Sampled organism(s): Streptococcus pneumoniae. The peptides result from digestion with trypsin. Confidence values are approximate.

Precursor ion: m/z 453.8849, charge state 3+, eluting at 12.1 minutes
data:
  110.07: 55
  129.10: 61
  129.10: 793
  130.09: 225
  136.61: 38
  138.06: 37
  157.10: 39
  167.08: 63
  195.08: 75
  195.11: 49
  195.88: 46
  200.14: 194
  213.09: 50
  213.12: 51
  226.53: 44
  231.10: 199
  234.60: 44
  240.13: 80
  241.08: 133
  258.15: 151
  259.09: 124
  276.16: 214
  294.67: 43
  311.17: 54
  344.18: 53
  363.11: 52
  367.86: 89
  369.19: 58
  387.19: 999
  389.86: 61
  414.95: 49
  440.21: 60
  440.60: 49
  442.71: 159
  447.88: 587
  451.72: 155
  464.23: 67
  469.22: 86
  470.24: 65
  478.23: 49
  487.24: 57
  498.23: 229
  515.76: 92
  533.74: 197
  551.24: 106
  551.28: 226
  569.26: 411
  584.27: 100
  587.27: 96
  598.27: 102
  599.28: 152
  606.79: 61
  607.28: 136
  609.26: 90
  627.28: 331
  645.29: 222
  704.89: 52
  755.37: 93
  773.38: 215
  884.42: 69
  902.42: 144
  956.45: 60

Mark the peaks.
276.16 y2 +EK; 773.38 y6; 387.19 y6²⁺; 902.42 y7 +E; 451.72 y7²⁺; 515.76 y8²⁺ +K; 344.18 y8³⁺; 551.28 y9²⁺ +A; 367.86 y9³⁺; 259.09 b2 +EE; 587.27 b5 +AKE; 478.23 b8²⁺ +PRD; 607.28 b10²⁺ +EE; 129.10 y1-H2O; 130.09 y1-NH3; 258.15 y2-H2O; 755.37 y6-H2O; 884.42 y7-H2O; 442.71 y7-H2O²⁺; 241.08 b2-H2O; 440.21 b4-H2O; 569.26 b5-H2O; 469.22 b8-H2O²⁺; 533.74 b9-H2O²⁺; 598.27 b10-H2O²⁺; 231.10 a2; 447.88 prec-H2O³⁺; 200.14 internal AK; 369.19 internal PRD; 498.23 internal EPRD; 627.28 internal PRDEE

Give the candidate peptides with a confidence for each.
EEAKEPRDEEK
ID confidence: 99%
Other possibilities: none close